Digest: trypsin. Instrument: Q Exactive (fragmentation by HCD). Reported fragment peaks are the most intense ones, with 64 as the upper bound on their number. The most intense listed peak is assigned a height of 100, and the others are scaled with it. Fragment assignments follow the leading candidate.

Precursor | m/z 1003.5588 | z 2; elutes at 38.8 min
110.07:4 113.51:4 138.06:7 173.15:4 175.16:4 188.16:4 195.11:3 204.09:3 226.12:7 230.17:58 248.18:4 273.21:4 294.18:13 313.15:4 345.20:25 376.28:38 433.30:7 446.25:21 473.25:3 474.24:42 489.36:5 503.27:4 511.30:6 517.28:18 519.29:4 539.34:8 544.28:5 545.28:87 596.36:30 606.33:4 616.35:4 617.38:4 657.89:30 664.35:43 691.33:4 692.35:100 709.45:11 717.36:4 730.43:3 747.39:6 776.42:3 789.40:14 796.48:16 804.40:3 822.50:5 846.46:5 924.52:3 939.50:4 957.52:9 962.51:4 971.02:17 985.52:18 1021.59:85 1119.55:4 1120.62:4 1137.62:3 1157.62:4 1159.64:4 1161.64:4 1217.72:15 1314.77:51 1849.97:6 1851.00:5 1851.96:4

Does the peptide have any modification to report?
Yes, namely a TMT 6/10/11-plex tag on the N-terminus and a TMT 6/10/11-plex tag on K14.

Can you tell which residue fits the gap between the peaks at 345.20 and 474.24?
That is a gap of 129.04, so it matches glutamate (E) (residue mass 129.04).

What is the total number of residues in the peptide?
Residues: 14.

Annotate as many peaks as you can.
internal-PP 195.11, internal-PQ 226.12, intact tag 230.17, internal-PPV 294.18, internal-PQS 313.15, b1 345.20, y1 376.28, a2 446.25, b2 474.24, y7^2 511.30, a3 517.28, internal-PPVPQ 519.29, y2 539.34, b3 545.28, y3 596.36, y10^2 657.89, a4 664.35, b4 692.35, y4 709.45, b5 789.40, y5 796.48, a7 957.52, b7 985.52, y7 1021.59, y9 1217.72, y10 1314.77

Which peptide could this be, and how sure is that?
(+229.16)-DEAFPPVPQSLGYK(+229.16)
Probability: 99%
Next best: none found

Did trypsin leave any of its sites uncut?
Zero.

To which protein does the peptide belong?
Calpain-1 catalytic subunit (CAPN1, P07384), residues 58 to 71.

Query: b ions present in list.
b1, b2, b3, b4, b5 and b7.

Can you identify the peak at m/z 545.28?
m/z 545.28 = b3; the first 3 residues (DEA), charge 1+.